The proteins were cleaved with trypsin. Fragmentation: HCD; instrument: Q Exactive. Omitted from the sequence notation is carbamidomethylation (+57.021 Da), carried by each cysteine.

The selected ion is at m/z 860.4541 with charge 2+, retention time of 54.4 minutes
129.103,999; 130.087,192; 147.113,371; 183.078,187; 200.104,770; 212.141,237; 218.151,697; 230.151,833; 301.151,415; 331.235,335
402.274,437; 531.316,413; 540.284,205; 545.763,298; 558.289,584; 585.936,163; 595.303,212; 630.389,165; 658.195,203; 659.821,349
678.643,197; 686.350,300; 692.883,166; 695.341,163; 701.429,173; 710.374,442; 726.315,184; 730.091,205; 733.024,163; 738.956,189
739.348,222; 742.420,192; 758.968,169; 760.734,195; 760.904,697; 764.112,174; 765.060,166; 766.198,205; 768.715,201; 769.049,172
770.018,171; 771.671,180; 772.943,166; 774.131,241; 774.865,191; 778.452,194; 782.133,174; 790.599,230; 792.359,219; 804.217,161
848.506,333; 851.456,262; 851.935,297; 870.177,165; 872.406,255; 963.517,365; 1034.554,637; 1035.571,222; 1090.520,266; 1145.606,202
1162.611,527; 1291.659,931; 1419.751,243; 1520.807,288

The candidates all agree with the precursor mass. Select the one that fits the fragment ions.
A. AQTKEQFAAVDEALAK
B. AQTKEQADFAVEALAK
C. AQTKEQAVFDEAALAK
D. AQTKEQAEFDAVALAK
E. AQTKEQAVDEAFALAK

Chosen: B (AQTKEQADFAVEALAK). Count the b and y ions that match: 19 for A, 25 for B, 18 for C, 18 for D and 18 for E.

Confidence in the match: 0.99
Fragment annotation: 129.10 y1-H2O; 1291.66 y12; 230.15 TK internal; 200.10 b2; 218.15 y2; 760.90 y14 2+; 1034.55 y10; 558.29 b5; 1162.61 y11; 710.37 y13 2+; 402.27 y4; 301.15 b3; 531.32 y5; 147.11 y1; 963.52 y9; 659.82 b12 2+; 331.24 y3; 686.35 b6; 545.76 b10 2+; 851.94 precursor-NH3 2+; 1520.81 y14; 1090.52 b10; 851.46 precursor-H2O 2+; 872.41 b8; 1419.75 y13; 212.14 TK-H2O internal; 595.30 b11 2+; 540.28 b5-H2O; 130.09 y1-NH3; 183.08 b2-NH3; 701.43 y7; 630.39 y6; 695.34 b13 2+